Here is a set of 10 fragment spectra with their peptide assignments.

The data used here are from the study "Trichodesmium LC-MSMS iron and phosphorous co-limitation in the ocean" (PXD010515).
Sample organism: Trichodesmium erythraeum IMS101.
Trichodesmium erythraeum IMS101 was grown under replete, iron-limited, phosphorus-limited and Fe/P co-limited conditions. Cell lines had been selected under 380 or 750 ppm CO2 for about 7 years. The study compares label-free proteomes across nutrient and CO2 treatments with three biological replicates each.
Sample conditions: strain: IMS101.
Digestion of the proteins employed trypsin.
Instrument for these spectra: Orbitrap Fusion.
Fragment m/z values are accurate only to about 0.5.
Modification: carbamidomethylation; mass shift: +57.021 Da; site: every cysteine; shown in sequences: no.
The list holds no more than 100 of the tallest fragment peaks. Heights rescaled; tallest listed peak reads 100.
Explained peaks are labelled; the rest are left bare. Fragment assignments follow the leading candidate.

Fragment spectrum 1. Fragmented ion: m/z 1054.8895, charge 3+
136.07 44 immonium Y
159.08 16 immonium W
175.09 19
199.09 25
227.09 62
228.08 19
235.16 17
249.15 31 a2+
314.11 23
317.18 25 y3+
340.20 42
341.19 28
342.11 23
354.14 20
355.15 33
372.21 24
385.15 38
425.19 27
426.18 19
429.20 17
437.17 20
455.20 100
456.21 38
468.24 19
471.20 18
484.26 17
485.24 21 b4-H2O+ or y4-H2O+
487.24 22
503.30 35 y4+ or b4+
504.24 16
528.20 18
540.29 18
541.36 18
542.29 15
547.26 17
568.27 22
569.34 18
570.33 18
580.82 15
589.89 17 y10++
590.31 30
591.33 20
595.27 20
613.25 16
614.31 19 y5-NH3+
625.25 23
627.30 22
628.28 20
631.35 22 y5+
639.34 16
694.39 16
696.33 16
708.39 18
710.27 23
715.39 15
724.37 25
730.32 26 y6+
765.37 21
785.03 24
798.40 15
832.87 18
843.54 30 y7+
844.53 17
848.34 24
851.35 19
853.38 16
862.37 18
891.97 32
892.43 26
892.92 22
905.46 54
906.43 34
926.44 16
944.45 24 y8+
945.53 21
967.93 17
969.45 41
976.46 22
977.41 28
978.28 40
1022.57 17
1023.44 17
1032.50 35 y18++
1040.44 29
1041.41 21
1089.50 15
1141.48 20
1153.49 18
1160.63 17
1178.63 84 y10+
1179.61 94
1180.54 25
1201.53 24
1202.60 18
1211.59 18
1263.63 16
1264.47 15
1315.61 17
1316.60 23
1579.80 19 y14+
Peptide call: YLPELDLGVVNQELSQADPHTLVQWGLK
Estimated probability: 90%
Residues the ladder does not order: Y1-V10, N11-L14, S15-D18, P19-H20, Q24-W25, G26-K28

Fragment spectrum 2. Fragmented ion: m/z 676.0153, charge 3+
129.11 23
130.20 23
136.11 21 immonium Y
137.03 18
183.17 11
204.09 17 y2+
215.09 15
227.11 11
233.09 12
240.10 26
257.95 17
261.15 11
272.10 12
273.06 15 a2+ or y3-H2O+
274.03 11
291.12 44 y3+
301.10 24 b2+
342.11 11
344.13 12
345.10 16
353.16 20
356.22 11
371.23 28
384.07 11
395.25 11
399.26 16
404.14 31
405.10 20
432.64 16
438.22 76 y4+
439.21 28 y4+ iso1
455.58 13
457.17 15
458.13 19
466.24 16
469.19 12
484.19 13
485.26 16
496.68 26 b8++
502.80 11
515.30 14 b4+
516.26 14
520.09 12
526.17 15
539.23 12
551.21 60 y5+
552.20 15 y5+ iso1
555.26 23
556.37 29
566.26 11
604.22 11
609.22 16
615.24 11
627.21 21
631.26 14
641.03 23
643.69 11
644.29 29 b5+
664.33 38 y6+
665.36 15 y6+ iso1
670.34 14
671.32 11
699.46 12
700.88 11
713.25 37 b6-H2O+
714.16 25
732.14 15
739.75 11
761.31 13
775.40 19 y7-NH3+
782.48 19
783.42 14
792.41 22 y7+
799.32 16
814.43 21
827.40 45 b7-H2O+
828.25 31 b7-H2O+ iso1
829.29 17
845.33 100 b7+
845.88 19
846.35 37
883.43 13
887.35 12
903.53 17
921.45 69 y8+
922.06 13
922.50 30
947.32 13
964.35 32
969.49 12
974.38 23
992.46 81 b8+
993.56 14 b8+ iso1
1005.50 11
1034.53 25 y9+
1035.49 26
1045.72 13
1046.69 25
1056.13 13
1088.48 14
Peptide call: HYTLESNFIEQLLFSGK
Estimated probability: 99%
Residues the ladder does not order: H1-Y2, T3-L4, S6-N7, G16-K17

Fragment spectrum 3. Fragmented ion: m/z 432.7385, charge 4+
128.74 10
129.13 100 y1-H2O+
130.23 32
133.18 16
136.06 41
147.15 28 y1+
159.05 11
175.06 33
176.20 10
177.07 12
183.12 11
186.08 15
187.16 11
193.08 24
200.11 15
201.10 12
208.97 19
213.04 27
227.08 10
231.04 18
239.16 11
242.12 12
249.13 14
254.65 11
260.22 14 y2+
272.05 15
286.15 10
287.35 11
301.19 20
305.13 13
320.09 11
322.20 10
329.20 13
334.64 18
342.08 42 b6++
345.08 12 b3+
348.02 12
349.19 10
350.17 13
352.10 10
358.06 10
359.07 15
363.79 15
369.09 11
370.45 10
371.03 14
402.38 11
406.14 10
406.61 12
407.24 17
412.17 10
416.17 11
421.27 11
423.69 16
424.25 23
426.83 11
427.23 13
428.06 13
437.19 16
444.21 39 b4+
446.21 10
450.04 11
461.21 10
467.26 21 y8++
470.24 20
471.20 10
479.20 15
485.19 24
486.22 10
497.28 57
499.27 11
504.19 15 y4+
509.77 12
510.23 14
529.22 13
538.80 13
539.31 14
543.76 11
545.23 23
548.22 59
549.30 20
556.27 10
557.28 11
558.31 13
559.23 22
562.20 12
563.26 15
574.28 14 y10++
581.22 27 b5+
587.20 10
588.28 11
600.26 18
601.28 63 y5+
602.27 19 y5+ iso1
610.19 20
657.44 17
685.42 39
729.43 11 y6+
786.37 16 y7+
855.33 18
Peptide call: SKEVHTIFGKPDELK
Estimated probability: 99%
Residues the ladder does not order: S1-E3, D12-E13

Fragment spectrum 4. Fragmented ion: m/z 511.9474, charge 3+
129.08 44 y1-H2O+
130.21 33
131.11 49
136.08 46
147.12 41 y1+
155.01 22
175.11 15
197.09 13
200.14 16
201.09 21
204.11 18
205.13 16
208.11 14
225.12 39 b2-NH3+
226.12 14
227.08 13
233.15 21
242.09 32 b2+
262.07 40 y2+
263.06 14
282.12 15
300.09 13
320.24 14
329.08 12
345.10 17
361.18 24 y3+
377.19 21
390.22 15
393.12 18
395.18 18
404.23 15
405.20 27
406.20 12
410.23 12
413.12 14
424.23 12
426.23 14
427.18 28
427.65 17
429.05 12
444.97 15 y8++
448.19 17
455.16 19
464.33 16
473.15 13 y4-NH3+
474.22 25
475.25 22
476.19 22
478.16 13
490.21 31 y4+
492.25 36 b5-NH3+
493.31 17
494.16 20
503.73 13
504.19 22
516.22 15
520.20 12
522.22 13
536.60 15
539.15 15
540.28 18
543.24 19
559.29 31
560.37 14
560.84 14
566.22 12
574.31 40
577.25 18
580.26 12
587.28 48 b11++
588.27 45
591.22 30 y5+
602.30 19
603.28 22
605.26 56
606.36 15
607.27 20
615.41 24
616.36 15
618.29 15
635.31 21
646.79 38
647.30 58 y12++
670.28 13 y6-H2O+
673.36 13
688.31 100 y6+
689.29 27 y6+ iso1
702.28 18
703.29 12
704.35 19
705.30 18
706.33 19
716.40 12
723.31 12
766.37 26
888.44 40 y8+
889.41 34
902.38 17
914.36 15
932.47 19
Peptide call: LQPGLHSIPTEVDK
Estimated probability: 99%
Residues the ladder does not order: L1-Q2, P3-H6, S7-I8

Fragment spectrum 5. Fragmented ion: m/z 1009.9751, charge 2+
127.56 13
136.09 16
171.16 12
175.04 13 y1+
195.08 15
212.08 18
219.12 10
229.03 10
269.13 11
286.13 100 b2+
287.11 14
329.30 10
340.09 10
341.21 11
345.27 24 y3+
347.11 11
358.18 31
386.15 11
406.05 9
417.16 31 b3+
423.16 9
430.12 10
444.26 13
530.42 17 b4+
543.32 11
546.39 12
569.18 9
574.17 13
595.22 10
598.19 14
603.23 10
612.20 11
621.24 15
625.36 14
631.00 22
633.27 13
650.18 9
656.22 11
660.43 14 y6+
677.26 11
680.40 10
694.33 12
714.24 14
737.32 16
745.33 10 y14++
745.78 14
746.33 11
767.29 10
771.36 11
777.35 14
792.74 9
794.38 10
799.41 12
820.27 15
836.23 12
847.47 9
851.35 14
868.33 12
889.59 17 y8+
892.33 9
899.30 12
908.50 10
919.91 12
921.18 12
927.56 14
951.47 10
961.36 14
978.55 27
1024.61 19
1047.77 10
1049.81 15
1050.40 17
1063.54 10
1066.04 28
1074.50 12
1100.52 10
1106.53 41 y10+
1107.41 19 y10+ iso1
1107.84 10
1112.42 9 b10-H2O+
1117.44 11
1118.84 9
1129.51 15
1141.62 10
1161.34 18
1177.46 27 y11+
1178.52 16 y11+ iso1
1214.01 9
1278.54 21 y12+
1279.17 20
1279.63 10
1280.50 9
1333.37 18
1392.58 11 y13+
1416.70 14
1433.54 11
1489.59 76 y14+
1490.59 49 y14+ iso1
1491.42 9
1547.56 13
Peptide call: VWMLPNTAGCQTAEDAVR
Estimated probability: 99%
Residues the ladder does not order: V1-W2, G9-C10, Q11-T12, A13-D15, A16-V17

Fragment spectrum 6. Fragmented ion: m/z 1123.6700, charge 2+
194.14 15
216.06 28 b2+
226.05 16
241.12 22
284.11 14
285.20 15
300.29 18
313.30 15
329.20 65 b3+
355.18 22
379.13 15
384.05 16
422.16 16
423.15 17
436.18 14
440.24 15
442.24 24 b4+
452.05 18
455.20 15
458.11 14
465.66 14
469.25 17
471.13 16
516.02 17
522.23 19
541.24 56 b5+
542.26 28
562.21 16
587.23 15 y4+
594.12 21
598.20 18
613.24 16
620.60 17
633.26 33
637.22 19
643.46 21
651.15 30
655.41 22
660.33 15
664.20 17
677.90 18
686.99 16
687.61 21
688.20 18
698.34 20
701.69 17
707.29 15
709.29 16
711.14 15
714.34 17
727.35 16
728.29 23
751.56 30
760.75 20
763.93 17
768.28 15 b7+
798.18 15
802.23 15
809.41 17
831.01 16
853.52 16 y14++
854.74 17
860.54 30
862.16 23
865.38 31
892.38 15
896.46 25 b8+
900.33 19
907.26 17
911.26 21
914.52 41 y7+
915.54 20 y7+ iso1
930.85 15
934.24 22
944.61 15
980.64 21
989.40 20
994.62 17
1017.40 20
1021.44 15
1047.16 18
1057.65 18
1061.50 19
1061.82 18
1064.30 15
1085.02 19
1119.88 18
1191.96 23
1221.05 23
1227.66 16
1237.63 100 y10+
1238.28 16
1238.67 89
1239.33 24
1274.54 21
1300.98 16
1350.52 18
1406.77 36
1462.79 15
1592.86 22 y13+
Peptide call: TNLIVINQLPILPETLWLR
Estimated probability: 99%
Residues the ladder does not order: T1-N2, P10-L12, P13-T15, L16-R19

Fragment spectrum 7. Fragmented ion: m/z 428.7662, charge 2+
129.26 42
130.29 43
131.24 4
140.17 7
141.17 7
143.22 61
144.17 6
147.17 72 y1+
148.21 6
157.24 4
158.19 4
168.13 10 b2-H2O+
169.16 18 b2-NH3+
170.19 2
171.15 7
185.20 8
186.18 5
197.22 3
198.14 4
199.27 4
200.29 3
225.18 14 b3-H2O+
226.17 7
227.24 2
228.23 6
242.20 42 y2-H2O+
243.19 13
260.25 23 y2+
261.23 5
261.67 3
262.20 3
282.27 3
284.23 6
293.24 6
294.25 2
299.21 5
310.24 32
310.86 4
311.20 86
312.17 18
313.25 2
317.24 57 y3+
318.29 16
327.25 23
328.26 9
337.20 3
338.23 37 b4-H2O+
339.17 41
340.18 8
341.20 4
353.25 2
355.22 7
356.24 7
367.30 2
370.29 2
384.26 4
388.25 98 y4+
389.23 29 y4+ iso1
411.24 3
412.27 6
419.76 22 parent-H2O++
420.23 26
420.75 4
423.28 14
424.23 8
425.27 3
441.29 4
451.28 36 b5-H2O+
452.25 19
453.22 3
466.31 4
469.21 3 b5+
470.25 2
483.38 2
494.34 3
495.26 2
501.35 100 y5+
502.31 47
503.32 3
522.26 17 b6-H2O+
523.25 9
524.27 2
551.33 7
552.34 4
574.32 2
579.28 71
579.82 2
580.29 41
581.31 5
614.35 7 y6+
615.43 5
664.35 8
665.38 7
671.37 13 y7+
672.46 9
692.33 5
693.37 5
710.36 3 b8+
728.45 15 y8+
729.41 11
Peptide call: QGGILAGLK
Estimated probability: 99%
Residues the ladder does not order: none

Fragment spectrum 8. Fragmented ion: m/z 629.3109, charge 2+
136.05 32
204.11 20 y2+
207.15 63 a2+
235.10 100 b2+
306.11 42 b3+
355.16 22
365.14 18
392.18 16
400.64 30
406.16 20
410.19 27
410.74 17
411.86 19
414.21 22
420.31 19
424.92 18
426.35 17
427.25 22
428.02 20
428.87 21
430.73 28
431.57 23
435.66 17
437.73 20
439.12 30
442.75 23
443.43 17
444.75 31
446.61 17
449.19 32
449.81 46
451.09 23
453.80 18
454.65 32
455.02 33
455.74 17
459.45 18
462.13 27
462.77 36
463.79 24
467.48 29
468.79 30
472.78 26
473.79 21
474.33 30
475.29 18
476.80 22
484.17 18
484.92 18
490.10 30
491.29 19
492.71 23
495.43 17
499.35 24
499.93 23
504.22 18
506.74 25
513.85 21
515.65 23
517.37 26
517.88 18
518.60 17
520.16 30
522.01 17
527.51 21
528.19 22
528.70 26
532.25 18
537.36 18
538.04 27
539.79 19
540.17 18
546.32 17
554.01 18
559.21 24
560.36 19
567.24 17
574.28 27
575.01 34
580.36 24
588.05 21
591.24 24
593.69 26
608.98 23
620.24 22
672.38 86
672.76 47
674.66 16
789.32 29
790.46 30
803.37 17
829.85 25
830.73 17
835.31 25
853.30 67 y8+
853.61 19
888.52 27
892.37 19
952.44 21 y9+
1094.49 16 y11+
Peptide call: YAAVSQM[Oxidation]SSLGK
Estimated probability: 99%
Residues the ladder does not order: S5-L10, G11-K12

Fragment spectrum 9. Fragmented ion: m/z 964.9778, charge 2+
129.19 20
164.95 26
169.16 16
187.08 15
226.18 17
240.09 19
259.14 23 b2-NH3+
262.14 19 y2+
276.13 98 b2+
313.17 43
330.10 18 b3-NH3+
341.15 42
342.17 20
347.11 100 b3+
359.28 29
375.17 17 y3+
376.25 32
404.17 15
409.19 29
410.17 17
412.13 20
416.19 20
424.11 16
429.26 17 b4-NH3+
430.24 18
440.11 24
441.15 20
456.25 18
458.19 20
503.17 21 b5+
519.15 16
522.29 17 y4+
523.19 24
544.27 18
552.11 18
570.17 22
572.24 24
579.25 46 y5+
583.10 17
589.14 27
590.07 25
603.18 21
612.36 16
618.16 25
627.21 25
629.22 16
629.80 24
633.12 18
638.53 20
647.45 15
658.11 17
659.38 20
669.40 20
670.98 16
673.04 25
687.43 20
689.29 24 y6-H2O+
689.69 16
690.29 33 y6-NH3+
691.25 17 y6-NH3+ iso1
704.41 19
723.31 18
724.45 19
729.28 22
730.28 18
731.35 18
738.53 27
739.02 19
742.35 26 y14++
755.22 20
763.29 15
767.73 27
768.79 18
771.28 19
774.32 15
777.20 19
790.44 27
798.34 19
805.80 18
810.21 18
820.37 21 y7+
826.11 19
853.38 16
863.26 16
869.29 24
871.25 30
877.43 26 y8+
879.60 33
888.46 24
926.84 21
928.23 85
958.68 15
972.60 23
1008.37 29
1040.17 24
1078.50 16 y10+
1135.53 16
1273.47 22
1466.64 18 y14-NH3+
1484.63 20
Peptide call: FQAVGQGYNSGLQGFIDK
Estimated probability: 99%
Residues the ladder does not order: F1-Q2, Q6-Y8, N9-S10, L12-Q13, D17-K18

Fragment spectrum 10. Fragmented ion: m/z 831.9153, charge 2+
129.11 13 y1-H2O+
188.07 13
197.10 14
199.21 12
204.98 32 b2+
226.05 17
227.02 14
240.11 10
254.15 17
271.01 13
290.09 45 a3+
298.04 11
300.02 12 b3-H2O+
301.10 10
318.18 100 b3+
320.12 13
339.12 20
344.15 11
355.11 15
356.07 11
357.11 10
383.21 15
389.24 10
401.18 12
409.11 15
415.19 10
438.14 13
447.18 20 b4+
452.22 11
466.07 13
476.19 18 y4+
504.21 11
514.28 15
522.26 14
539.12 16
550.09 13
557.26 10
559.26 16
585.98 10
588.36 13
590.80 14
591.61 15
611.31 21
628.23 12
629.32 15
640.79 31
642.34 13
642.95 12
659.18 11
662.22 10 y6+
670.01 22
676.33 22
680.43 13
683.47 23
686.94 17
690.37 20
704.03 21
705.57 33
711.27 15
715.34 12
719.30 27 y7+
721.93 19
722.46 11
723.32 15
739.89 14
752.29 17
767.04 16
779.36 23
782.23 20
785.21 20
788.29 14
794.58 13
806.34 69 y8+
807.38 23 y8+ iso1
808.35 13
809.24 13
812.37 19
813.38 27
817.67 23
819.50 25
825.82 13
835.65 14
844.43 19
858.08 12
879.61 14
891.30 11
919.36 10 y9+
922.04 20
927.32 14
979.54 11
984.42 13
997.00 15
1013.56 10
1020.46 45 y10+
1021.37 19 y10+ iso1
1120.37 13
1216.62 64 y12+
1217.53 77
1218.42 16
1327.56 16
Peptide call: M[Oxidation]GIEPVTISGGELESK
Estimated probability: 99%
Residues the ladder does not order: M1-G2, P5-V6, G11-E12, L13-K16